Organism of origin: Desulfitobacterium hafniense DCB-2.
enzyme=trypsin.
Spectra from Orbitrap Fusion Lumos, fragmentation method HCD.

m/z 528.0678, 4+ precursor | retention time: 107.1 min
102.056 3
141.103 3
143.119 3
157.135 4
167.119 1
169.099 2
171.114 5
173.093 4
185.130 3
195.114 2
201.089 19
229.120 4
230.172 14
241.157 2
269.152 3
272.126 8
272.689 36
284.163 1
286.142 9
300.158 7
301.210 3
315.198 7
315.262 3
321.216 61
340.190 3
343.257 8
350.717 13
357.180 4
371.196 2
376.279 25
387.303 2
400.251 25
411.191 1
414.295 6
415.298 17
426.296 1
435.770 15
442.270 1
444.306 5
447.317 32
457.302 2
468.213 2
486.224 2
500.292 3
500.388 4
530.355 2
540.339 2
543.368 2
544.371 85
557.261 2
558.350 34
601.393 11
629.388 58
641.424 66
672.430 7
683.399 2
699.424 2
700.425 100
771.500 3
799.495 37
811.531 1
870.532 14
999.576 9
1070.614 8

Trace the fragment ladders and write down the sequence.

Precursor m/z 528.0678 at 4+ works out to 2108.242 Da neutral mass.

y series, reading in from the C-terminus, initial value water plus a proton (19.018):
y1 376.279: +357.261 = K(+229.16)
y2 447.317: +71.038 = A
y3 544.371: +97.054 = P
y4 641.424: +97.053 = P
y6 811.531: +170.107 = a gap that could be A + V, or G + L/I
What remains between the final y ion and the whole peptide (MH+)? 1297.72 = a stretch that the mass alone does not identify

In the b series, reading runs from the N-terminus and begins at a proton (1.007):
b1 343.257: +342.250 = L/I with the terminal +229.16
b2 444.306: +101.049 = T
b3 558.350: +114.044 = N
b4 629.388: +71.038 = A
b5 700.425: +71.037 = A
b6 799.495: +99.070 = V
b7 870.532: +71.037 = A
b8 999.576: +129.044 = E
b9 1070.614: +71.038 = A

Given the precursor mass, the b ion at 1070.614 and the y ion at 811.531 break bonds that are 228.11 apart: a gap that could be D + L/I, or E + V, or M + P

Together the steps give (tmt)-LTNAAVAEA[228.11][170.107]PPAK(tmt), with each open stretch written as its mass. I and L are not distinguished.

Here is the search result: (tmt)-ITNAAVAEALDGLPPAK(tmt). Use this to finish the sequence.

LD accounts for the 228.11 gap (calc. 228.111).
GL accounts for the 170.107 gap (calc. 170.106).
The whole peptide comes to 2108.225 Da, against 2108.242 measured.

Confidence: 99%
Fragment annotation: 700.425: b5 | 544.371: y3 | 641.424: y4 | 321.216: y4^2 | 629.388: b4 | 799.495: b6 | 272.689: y3^2 | 558.350: b3 | 447.317: y2 | 376.279: y1 | 201.089: internal-AE | 870.532: b7 | 230.172: intact tag | 601.393: a4 | 999.576: b8 | 286.142: internal-LDG | 272.126: internal-AEA | 343.257: b1 | 1070.614: b9 | 672.430: a5 | 300.158: internal-VAE | 444.306: b2 | 171.114: internal-AV | 173.093: internal-AE-28 | 357.180: internal-ALDG | 157.135: internal-AL-28 | 229.120: internal-LD | 143.119: internal-AV-28 | 315.262: a1 | 771.500: a6 | 185.130: internal-AL | 141.103: internal-PA-28 | 102.056: immonium E | 530.355: a3 | 169.099: internal-PA | 371.196: internal-AVAE | 683.399: b5-17 | 195.114: internal-PP | 540.339: b3-18 | 426.296: b2-18 | 811.531: y6 | 167.119: internal-PP-28